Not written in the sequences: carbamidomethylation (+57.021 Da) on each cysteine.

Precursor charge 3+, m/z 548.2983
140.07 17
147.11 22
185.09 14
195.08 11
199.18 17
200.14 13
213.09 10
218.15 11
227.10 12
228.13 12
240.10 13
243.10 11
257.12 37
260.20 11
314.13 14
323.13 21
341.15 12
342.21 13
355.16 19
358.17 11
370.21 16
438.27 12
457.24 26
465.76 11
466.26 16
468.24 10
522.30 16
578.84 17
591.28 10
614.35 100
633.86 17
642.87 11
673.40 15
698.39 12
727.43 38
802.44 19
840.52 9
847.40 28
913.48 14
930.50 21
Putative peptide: ETQQLIQEADRIAK
Estimated confidence: 0.99
Other candidates: n/a
Monoisotopic mass: 1641.8686 Da
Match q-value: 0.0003
Order not shown by the fragments: E1-Q3, A9-I12
Interpreted peaks:
* 147.11 = y1
* 200.14 = y2-H2O
* 213.09 = b2-H2O
* 218.15 = y2
* 341.15 = b3-H2O
* 358.17 = int. TQQ
* 457.24 = y8-NH3^2
* 465.76 = y8^2
* 522.30 = y9^2
* 578.84 = y10^2
* 633.86 = y11-H2O^2
* 642.87 = y11^2
* 673.40 = y6
* 698.39 = y12-NH3^2
* 802.44 = y7
* 913.48 = y8-NH3
* 930.50 = y8
Probable second peptide in the scan: AANLLPEQIK [z=2] - b3 257.12, y2 260.20, b4 370.21, y5 614.35, y6 727.43, y7 840.52

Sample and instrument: Sample details: organism: Bdellovibrio bacteriovorus; material: cells; extract: whole cell extract; method: Q Exactive, HCD, 120 min gradient. Proteolytic enzyme: trypsin. The spectra were recorded with HCD fragmentation.